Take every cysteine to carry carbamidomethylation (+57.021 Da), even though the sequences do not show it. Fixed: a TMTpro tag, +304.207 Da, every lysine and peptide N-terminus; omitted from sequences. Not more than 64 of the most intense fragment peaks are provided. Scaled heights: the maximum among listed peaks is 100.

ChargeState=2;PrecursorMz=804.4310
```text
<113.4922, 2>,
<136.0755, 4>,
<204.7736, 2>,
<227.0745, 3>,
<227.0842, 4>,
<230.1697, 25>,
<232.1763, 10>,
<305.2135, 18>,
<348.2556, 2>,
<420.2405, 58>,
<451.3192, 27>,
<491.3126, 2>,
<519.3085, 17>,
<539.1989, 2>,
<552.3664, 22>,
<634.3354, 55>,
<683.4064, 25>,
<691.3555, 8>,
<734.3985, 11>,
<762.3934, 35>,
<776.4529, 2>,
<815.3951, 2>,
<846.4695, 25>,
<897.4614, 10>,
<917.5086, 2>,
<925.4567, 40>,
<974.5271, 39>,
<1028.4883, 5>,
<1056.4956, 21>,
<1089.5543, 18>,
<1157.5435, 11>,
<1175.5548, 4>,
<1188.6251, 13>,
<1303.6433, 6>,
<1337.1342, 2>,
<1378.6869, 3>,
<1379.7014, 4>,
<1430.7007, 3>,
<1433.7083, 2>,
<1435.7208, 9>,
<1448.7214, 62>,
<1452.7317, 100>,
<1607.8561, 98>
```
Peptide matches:
#1 DVDGAYMTK: 99%
Modified residues: only the fixed ones | Chemical formula: C58[13C]14H116N12[15N]4O22S | Calculated mass: 1606.8522 Da | Precursor mass error: -2.9 ppm | Explained intensity: 69% | Protein: Keratin, type II cytoskeletal 1 (KRT1, P04264) | Taxon: Homo sapiens | Residues the ladder does not order: none
Interpreted peaks: 136.08 Imm-Y; 305.21 cleaved tag; 420.24 b1; 451.32 y1; 491.31 a2; 519.31 b2; 552.37 y2; 634.34 b3; 683.41 y3; 691.36 b4; 734.40 a5; 762.39 b5; 846.47 y4; 897.46 a6; 917.51 y5; 925.46 b6; 974.53 y6; 1056.50 b7; 1089.55 y7; 1157.54 b8; 1188.63 y8; 1607.86 parent

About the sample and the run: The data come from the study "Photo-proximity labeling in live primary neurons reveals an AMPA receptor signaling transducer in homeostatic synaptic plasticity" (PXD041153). The sample analysed here came from Rattus norvegicus. Experimental condition: material: primary neurons. Protein cleavage by trypsin. Instrument | Orbitrap Exploris 480. These are deconvoluted peaks, so an ion of higher charge, the precursor included, can appear at its 1+ m/z.